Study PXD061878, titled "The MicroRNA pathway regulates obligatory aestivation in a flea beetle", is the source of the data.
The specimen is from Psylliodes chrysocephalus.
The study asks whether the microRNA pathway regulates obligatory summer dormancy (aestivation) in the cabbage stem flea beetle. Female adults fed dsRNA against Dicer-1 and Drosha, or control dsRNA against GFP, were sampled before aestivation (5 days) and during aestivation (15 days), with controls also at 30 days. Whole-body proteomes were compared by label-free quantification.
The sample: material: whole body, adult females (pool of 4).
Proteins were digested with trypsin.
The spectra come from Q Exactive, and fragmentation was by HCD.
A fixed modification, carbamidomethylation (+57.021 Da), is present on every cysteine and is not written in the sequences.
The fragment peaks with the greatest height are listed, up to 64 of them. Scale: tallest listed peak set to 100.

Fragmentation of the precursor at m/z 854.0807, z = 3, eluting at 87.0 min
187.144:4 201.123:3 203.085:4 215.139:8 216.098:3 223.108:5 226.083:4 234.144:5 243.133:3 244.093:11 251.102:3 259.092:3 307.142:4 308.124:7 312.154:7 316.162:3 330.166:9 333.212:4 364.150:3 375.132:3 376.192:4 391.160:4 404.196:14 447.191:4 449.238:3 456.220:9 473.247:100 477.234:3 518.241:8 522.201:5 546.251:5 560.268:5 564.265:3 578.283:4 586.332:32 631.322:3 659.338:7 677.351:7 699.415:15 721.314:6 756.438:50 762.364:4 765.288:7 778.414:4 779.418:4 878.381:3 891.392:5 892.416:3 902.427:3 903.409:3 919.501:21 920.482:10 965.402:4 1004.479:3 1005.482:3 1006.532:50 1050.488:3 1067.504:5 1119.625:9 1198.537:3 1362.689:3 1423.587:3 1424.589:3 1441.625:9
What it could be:
  ITDFTVNEFMNEISYGLLPSNR [0.99]
Precursor mass error: -4.4 ppm; Backbone bonds with an ion: 15 of 21; Organism: Psylliodes chrysocephalus; Precursor neutral mass: 2559.220 Da; Order taken from the database: I1-T2, N7-F9, N11-E12, S20-R22
Fragment assignments: a2+ 187.144, internal TV 201.123, b2+ 215.139, internal NE-CO 216.098, internal SY-CO 223.108, internal NE-H2O 226.083, internal EI 243.133, internal NE 244.093, internal SY 251.102, internal SYG 308.124, b3-H2O+ 312.154, b3+ 330.166, internal TDF 364.150, internal MNE 375.132, y3+ 376.192, internal NEF 391.160, a4+ 449.238, y4-NH3+ 456.220, y4+ 473.247, b4+ 477.234, internal NEFM 522.201, b5-H2O+ 560.268, b5+ 578.283, y5+ 586.332, b6-H2O+ 659.338, b6+ 677.351, y6+ 699.415, y7+ 756.438, b8-H2O+ 902.427, b8-NH3+ 903.409, y8+ 919.501, y9+ 1006.532, b9-NH3+ 1050.488, b9+ 1067.504, y10+ 1119.625, b10+ 1198.537, y12+ 1362.689, b12+ 1441.625